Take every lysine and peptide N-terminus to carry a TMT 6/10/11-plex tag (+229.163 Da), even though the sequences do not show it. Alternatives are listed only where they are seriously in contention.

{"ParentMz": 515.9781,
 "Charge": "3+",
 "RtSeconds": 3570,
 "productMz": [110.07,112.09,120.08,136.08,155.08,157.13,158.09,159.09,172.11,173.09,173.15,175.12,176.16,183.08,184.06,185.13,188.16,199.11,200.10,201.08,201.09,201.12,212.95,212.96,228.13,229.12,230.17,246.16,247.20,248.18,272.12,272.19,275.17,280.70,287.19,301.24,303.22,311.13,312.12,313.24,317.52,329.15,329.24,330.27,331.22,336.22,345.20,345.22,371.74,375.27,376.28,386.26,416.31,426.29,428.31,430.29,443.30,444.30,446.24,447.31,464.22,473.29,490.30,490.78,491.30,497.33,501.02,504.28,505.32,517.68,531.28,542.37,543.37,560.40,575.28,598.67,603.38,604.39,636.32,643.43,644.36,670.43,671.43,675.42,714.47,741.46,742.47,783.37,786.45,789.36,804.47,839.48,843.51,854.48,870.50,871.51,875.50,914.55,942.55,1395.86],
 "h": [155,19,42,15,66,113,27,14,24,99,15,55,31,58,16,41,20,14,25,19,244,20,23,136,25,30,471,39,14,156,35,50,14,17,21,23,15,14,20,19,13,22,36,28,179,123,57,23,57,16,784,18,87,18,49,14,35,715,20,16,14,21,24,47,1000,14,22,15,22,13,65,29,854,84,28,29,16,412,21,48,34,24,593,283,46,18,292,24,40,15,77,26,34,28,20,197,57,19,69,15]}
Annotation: y2 = 491.30, b3 = 543.37, y1 = 376.28, b2 = 444.30, b4 = 671.43, cleaved tag = 230.17, y3 = 604.39, b5 = 742.47, y4 = 675.42, internal AE = 201.09, b6 = 871.51, b1 = 331.22, internal AL-CO = 157.13, internal AE-CO = 173.09, a2 = 416.31, y5 = 804.47, b7 = 942.55, internal AE-H2O = 183.08, y6 = 875.50, a4 = 643.43, a5 = 714.47, internal AL = 185.13, y5-H2O = 786.45, y2++ = 246.16, internal AEA = 272.12, a6 = 843.51, internal LD = 229.12, b6-NH3 = 854.48, internal QA = 200.10, internal VQ = 228.13, internal QA-CO = 172.11, internal QAE = 329.15, y2-H2O = 473.29, internal LD-CO = 201.12, a7 = 914.55, b2-H2O = 426.29, a1 = 303.22, internal QAE-H2O = 311.13
First choice: TLVQAEALDK [secure]
Mass error: -3.5 ppm | Explained intensity: 77% | Bonds covered: 9 of 9 | Protein match: Adenylate kinase 4 (AK4, A0A3Q2LTD9) | Position in protein: 214-223 | Organism: Equus caballus | Observed mass: 1544.912 Da | Order not fixed by the main ion series: none

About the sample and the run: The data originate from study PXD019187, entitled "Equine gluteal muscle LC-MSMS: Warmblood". The analysed material came from Equus caballus. Experimental condition: strain: Warmblood; material: gluteus medius muscle; mixed groups: myofibrillar myopathy and control horses in one TMT10 set; extract: RIPA buffer protein extract, tryptic peptides. Proteins were digested with trypsin. The instrument used was Q Exactive HF.